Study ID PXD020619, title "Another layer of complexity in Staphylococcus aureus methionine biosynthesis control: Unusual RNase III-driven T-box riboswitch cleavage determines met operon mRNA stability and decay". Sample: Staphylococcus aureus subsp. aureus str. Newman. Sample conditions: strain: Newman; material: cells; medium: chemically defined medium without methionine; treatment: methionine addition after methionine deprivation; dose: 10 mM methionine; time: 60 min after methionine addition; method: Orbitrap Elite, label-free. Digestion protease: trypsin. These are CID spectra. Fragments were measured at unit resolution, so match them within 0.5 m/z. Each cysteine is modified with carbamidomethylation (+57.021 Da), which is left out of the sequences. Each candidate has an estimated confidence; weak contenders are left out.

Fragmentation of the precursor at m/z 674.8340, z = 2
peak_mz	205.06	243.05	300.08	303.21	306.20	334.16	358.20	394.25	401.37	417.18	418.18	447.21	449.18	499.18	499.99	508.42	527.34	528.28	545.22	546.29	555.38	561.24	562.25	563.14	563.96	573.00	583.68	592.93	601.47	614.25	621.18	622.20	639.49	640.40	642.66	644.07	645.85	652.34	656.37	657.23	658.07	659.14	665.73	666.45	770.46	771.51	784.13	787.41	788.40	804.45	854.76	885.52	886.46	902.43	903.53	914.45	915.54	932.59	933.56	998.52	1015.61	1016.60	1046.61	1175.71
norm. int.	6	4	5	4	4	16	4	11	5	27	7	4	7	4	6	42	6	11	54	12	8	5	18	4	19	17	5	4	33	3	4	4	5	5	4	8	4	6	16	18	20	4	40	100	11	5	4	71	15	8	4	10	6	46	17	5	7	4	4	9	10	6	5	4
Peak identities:
- 303.21: y2
- 417.18: y3
- 545.22: y4
- 787.41: y6
- 394.25: y6^2+
- 902.43: y7
- 1015.61: y8
- 508.42: y8^2+
- 573.00: y9^2+
- 601.47: y10^2+
- 205.06: b2
- 334.16: b3
- 447.21: b4
- 562.25: b5
- 804.45: b7
- 932.59: b8
- 1046.61: b9
- 527.34: y4-18
- 528.28: y4-17
- 656.37: y5-17
- 770.46: y6-17
- 998.52: y8-17
- 563.96: y9-18^2+
- 914.45: b8-18
- 306.20: a3
- 665.73: parent-18^2+
- 418.18: y3 iso1
- 546.29: y4 iso1
- 563.14: b5 iso1
- 771.51: y6-17 iso1
- 788.40: y6 iso1
- 903.53: y7 iso1
- 1016.60: y8 iso1
Candidates, best first:
- FGELDNKQNQR [0.99]
Modified residues: none; Precursor mass error: +0.2 ppm; Matched intensity: 67%; Organism: Staphylococcus aureus; Neutral mass: 1347.653 Da; Stretches of unproven order: N6-K7, Q10-R11